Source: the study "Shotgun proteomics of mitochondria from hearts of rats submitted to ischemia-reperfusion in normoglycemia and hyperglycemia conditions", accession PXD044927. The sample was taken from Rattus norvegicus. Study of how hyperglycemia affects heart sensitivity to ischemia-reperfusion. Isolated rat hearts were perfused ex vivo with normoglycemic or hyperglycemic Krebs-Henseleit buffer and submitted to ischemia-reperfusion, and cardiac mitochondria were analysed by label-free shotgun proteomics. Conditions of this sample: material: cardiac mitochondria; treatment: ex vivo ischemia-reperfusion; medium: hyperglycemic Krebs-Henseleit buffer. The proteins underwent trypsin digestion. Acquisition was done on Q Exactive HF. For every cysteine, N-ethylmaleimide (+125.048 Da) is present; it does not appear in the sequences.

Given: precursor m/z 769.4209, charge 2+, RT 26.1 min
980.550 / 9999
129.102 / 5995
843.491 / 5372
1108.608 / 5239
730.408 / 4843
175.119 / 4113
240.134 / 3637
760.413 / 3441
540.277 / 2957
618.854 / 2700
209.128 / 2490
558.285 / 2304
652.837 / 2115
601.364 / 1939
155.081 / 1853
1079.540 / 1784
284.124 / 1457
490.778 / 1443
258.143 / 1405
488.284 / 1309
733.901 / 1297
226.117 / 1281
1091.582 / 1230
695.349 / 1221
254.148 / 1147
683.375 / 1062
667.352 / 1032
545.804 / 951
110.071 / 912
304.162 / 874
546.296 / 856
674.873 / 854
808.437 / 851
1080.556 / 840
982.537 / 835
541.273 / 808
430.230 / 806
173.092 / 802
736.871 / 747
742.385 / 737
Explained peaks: 110.07 [H immonium], 155.08 [b2-H2O], 173.09 [b2], 175.12 [y1], 240.13 [internal EK-H2O], 258.14 [internal EK], 284.12 [b3-H2O], 304.16 [y2], 430.23 [b4], 488.28 [y4], 490.78 [y8++], 540.28 [b5-H2O], 545.80 [y9-H2O++], 546.30 [y9-NH3++], 558.29 [b5], 601.36 [y5], 618.85 [y10++], 667.35 [a6], 683.38 [y11++], 695.35 [b6], 730.41 [y6], 733.90 [y12++], 760.41 [prec-H2O++], 808.44 [b7], 843.49 [y7], 980.55 [y8], 1091.58 [y9-NH3], 1108.61 [y9]
What it could be:
1. ATEKQHIELALER 99%
Mods: none
Precursor mass error: +0.8 ppm
From protein: MICOS complex subunit Mic60 (Immt, Q3KR86)
Protein's organism: Rattus norvegicus
Precursor neutral mass: 1536.827 Da
Order not fixed by the main ion series: A10-L11